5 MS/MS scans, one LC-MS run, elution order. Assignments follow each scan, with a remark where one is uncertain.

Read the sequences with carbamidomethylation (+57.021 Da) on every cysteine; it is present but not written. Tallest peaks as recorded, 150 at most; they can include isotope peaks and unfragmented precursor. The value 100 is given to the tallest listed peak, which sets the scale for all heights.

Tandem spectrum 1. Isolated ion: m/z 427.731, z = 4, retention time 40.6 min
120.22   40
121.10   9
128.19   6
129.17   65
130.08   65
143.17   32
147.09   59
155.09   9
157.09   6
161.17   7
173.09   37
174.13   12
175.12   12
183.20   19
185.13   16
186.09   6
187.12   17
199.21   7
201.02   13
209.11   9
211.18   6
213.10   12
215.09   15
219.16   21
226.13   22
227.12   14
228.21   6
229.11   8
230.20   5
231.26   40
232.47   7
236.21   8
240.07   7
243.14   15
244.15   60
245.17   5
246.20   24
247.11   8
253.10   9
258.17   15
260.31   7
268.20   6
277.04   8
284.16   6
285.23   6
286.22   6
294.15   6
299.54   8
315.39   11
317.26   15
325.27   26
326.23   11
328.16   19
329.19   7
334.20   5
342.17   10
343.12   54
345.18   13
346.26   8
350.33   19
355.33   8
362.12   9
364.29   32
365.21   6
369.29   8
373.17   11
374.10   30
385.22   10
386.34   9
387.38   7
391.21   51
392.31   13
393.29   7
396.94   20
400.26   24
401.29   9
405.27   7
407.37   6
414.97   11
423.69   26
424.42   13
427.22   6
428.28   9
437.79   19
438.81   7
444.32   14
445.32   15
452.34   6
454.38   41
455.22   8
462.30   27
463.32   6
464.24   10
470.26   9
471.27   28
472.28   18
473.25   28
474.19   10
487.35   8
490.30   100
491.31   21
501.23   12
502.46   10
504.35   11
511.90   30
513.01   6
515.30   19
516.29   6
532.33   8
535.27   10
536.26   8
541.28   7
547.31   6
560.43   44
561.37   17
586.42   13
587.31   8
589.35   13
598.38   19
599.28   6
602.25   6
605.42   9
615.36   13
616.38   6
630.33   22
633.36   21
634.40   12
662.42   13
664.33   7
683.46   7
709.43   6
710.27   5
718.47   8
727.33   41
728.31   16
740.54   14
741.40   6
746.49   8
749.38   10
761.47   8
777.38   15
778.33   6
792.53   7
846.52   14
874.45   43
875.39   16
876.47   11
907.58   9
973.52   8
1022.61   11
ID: KDVFVPDDK(me)QEFVK
Certainty: 80%
Alternative assignments: KDVFVPDD(me)KQEFVK, probability 5%
Protein: Myosin-7 (MYH7, P12883) | Protein positions: 35-48
Assignments (top candidate): y1 147.09, y2 246.20, y6 792.53, y7 907.58, y7^2 454.38, y8 1022.61, y8^2 511.90, y9^2 560.43, y11^2 683.46, b2 244.15, b3 343.12, b4 490.30, b5 589.35, y1-18 129.17, y1-17 130.08, y5-17 633.36, b2-18 226.13, b4-17 473.25, imm F 120.22, b4-17+i 474.19, b4+i 491.31

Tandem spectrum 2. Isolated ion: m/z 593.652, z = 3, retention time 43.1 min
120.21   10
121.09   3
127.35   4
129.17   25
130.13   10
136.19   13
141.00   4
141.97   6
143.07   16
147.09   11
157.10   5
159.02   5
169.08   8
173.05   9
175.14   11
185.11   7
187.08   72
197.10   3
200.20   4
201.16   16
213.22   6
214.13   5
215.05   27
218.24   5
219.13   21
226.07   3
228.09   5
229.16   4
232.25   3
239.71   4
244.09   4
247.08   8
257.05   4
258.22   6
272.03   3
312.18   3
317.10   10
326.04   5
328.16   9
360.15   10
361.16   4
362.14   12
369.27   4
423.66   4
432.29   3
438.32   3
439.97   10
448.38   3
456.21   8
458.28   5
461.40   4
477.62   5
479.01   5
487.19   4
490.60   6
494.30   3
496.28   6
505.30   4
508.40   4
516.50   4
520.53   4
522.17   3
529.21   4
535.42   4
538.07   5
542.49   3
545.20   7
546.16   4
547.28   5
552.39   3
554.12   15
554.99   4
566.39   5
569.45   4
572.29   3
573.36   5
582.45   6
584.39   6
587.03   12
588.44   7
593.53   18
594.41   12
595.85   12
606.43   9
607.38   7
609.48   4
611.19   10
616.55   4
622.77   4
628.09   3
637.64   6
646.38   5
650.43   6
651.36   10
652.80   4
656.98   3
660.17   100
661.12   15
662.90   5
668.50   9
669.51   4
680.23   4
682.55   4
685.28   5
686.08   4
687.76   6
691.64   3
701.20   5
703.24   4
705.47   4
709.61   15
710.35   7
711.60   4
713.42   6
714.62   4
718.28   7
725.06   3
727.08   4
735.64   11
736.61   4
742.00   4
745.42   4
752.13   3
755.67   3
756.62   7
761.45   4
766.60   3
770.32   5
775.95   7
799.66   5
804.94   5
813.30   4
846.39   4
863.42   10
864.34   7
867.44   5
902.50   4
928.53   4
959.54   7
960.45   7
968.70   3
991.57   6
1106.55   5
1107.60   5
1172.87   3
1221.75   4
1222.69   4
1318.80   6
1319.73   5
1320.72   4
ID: DVFVPDDKQEFVK(me)AK
Certainty: 90%
Alternative assignments: none in contention
Protein: Myosin-7 (MYH7, P12883) | Protein positions: 36-50
Assignments: y1 147.09, y3 360.15, y5 606.43, y7 863.42, y8 991.57, y9 1106.55, y9^2 554.12, y10^2 611.19, y11^2 660.17, y12^2 709.61, b2 215.05, b3 362.14, y1-18 129.17, y2-17 201.16, b2-18 197.10, a2 187.08, imm F 120.21, y7+i 864.34

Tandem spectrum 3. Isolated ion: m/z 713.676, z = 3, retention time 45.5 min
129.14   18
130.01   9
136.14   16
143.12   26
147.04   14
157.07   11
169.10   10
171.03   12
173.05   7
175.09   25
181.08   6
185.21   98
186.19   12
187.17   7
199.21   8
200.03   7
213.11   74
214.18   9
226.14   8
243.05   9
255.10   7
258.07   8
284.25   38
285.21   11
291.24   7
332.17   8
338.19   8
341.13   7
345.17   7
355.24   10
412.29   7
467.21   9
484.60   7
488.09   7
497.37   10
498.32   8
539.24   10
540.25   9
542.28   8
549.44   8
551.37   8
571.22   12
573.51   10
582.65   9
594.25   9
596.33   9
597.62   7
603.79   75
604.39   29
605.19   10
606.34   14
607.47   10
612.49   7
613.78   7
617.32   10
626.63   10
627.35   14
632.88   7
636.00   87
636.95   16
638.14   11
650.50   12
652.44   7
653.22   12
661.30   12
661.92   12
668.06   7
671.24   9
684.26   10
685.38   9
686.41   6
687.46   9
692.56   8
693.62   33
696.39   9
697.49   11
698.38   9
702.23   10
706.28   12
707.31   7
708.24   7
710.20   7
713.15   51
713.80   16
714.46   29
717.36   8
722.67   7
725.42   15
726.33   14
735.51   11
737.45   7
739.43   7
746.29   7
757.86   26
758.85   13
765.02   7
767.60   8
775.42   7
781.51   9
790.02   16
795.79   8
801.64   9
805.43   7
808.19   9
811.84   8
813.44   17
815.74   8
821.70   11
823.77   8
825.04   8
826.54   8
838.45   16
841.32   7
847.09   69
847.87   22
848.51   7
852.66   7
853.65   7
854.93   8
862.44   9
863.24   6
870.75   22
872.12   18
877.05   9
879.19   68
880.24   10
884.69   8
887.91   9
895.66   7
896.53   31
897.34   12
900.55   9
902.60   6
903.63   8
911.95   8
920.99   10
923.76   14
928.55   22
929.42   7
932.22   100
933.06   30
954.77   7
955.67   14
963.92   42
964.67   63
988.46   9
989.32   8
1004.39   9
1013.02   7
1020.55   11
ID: VLAVNQEN(deam)ERLM(ox)EEYER
Certainty: 95%
Alternative assignments: none in contention
Protein: Alpha-actinin-2 (ACTN2, P35609) | Protein positions: 272-288
Assignments: y1 175.09, y3 467.21, y4 596.33, y5 725.42, y6 872.12, y8^2 571.22, y9^2 636.00, y10^2 693.62, y11^2 757.86, y13^2 879.19, y14^2 928.55, y15^2 963.92, y16^2 1020.55, b2 213.11, b3 284.25, b5 497.37, a2 185.21, imm Y 136.14

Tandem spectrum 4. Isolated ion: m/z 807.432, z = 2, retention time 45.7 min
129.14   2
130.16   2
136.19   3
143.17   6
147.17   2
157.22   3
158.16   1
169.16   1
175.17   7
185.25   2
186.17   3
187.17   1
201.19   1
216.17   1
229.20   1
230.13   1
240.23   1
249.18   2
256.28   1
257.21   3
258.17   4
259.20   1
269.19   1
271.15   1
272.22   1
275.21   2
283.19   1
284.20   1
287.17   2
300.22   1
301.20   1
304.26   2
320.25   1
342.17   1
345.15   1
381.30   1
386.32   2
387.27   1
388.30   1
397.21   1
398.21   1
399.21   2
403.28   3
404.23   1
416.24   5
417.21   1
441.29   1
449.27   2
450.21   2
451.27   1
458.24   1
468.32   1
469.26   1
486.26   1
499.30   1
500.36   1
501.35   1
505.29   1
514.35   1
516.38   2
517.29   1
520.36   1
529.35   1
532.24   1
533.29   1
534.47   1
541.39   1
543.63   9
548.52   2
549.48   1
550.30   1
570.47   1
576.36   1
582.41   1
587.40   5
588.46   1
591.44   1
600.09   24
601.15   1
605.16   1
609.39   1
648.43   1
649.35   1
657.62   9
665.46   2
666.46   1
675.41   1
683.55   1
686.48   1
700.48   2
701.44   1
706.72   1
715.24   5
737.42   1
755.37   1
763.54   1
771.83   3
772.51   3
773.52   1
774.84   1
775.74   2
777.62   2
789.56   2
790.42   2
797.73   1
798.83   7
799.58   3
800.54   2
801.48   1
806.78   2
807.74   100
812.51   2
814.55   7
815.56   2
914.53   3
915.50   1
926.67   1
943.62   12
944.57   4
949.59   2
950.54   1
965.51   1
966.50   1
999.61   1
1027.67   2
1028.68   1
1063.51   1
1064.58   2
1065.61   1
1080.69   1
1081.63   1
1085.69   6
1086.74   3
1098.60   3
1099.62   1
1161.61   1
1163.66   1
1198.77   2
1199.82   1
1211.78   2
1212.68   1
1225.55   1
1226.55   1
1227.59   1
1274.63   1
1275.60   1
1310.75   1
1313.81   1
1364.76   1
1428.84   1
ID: ANDDLK(me)ENIAIVER
Certainty: 90%
Alternative assignments: none in contention
Assignments: y1 175.17, y2 304.26, y3 403.28, y4 516.38, y5 587.40, y6 700.48, y7 814.55, y8 943.62, y9 1085.69, y9^2 543.63, y10 1198.77, y10^2 600.09, y11 1313.81, y11^2 657.62, y12 1428.84, y12^2 715.24, y13^2 771.83, b2 186.17, b4 416.24, b5 529.35, b8 914.53, b9 1027.67, b10 1098.60, b11 1211.78, b12 1310.75, y1-18 157.22, y2-17 287.17, y4-17 499.30, b2-17 169.16, b3-18 283.19, b4-18 398.21, b4-17 399.21, a5 501.35, y3+i 404.23, b4+i 417.21, y4+i 517.29, y5+i 588.46, y6+i 701.44, y7+i 815.56, b8+i 915.50, y8+i 944.57, b9+i 1028.68, y9+i 1086.74, b10+i 1099.62, y10+i 1199.82, b11+i 1212.68

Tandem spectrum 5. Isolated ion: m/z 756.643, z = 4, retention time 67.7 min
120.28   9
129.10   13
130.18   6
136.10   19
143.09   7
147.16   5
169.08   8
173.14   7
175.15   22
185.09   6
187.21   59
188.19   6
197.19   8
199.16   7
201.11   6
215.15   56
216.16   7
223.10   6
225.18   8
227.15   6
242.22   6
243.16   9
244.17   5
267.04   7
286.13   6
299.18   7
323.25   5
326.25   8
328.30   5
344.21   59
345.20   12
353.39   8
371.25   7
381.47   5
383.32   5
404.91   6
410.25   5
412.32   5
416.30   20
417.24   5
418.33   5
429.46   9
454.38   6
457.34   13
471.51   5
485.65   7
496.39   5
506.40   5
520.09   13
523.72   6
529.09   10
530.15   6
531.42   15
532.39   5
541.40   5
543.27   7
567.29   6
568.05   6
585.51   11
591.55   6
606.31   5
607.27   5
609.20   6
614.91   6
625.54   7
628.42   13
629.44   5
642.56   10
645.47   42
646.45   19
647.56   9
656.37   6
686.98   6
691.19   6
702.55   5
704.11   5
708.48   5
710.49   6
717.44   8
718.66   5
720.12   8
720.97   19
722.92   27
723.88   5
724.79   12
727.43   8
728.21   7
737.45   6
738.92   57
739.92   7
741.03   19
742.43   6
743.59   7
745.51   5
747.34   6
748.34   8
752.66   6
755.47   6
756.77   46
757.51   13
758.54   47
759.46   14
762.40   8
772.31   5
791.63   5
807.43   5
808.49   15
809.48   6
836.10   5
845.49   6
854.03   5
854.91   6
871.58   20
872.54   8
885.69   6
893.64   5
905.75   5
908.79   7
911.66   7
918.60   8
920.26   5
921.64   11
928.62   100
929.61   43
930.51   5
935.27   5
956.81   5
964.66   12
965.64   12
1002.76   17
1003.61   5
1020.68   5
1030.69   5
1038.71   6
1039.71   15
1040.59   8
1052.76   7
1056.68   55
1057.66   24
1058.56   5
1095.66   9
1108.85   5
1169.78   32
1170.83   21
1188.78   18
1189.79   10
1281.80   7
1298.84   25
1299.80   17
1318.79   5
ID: unknown

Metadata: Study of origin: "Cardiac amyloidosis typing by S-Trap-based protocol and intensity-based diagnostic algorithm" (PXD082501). Material from Homo sapiens was analysed. The study proposes an S-Trap-based microproteomics workflow on laser-capture microdissected Congo-red-positive areas of endomyocardial biopsies, with an intensity-based scoring algorithm for amyloid typing. Mass spectrometry typing was compared with immunohistochemistry and clinical data in patients with cardiac amyloidosis and inconclusive immunohistochemistry or atypical phenotype. Conditions of this sample: material: endomyocardial biopsy, amyloid-rich microdissected area; clinical group: cardiac amyloidosis; extract: S-Trap tryptic digest. Proteins were cut into peptides with trypsin. Mass spectrometer: Orbitrap Fusion. Fragmentation method: HCD. Expect fragment mass errors of up to 0.5 m/z.